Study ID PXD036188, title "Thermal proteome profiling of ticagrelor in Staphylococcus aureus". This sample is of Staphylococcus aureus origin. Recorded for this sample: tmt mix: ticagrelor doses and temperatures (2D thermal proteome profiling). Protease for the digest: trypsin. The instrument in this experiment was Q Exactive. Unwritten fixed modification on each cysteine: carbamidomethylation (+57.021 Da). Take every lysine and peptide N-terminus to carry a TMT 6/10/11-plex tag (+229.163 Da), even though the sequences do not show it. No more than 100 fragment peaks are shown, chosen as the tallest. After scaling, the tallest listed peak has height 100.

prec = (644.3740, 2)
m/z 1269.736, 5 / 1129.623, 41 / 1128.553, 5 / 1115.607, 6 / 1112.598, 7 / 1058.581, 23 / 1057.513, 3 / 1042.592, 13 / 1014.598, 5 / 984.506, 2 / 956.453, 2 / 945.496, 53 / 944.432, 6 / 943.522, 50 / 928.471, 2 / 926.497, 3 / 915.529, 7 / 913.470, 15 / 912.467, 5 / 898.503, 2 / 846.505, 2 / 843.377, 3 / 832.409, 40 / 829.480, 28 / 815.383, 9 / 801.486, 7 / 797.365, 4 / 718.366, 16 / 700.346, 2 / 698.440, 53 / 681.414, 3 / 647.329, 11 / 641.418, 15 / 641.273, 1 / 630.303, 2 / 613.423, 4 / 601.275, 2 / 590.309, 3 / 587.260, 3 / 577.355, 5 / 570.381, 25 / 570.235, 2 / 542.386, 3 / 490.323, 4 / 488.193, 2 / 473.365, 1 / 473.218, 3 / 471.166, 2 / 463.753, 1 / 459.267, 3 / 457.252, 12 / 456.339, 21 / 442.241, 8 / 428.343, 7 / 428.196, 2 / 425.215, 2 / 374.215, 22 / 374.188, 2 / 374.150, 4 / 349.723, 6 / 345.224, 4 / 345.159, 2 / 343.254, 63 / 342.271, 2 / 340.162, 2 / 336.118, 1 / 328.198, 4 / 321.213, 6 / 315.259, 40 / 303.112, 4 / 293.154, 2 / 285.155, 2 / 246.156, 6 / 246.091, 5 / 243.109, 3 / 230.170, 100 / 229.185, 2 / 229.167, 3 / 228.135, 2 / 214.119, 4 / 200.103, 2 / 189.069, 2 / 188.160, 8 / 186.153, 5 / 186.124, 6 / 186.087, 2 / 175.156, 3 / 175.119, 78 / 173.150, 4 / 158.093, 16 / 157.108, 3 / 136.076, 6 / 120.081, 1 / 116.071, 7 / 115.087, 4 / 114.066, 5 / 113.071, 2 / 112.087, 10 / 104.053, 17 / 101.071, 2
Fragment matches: 175.119 is y1+ +R, 246.156 is y2+ +A, 345.224 is y3+ +V, 459.267 is y4+ +N, 590.309 is y5+ +M, 647.329 is y6+ +G, 718.366 is y7+ +A, 832.409 is y8+ +N, 945.496 is y9+ +I, 343.254 is b1+ +L, 456.339 is b2+ +I, 570.381 is b3+ +N, 641.418 is b4+ +A, 698.440 is b5+ +G, 829.480 is b6+ +M, 943.522 is b7+ +N, 1042.592 is b8+ +V, 157.108 is y1-H2O+, 158.093 is y1-NH3+, 328.198 is y3-NH3+, 442.241 is y4-NH3+, 630.303 is y6-NH3+, 815.383 is y8-NH3+, 928.471 is y9-NH3+, 681.414 is b5-NH3+, 926.497 is b7-NH3+, 315.259 is a1+, 428.343 is a2+, 542.386 is a3+, 613.423 is a4+, 801.486 is a6+, 915.529 is a7+, 1014.598 is a8+, 186.087 is internal-NA, 186.124 is internal-NV-CO, 189.069 is internal-GM, 214.119 is internal-NV, 228.135 is internal-IN, 243.109 is internal-NAG, 246.091 is internal-MN, 285.155 is internal-NVA, 303.112 is internal-GMN, 345.159 is internal-MNV, 374.150 is internal-NAGM, 104.053 is imm. M, 112.087 is imm. R-NH3, 230.170 is cleaved tag
Sequences that fit: {"LINAGMNVAR": 0.99}
PTMs: only the fixed ones | Molecular formula: C52[13C]4H99N16[15N]O15S | Monoisotopic mass: 1286.7332 Da | Error: +0.2 ppm | Taxon: Staphylococcus aureus